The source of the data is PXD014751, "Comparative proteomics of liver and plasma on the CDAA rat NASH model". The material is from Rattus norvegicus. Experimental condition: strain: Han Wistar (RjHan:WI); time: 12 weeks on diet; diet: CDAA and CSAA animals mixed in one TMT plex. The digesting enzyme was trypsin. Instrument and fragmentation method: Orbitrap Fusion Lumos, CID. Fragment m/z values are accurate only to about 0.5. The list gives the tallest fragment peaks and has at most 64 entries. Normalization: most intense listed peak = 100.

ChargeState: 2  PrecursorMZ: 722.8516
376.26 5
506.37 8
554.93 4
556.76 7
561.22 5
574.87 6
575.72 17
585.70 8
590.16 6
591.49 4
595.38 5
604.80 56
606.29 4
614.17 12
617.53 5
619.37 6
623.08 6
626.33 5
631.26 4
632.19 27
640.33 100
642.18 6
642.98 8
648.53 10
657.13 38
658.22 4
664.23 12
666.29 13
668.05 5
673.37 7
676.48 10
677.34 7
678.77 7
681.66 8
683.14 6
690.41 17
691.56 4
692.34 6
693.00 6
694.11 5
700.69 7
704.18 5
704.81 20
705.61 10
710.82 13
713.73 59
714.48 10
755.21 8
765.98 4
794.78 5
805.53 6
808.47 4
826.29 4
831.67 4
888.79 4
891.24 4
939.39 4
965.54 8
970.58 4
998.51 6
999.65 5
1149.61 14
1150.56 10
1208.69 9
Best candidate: [TMT6plex]-YLLADC[Carbamidomethyl]NEAF [very strong, 99%]
PTMs: a TMT 6/10/11-plex tag on the N-terminus and carbamidomethylation on C6
Chemical formula: C62[13C]4H98N13[15N]O20S
Calculated mass: 1443.6907 Da
Precursor mass error: -1.4 ppm
Explained intensity: 34%
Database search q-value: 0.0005
Precursor neutral mass: 1443.689 Da
Residues the ladder does not order: Y1-L2, N7-E8, A9-F10
Identified fragments:
- 640.33: y5
- 713.73: prec-H2O^2+
- 690.41: b4
- 1208.69: b8
- 965.54: b6
- 506.37: b2
- 755.21: y6
- 805.53: b5
- 619.37: b3
- 591.49: a3
- 939.39: y8
- 691.56: b4 isotope
- 826.29: y7
- 808.47: y7-H2O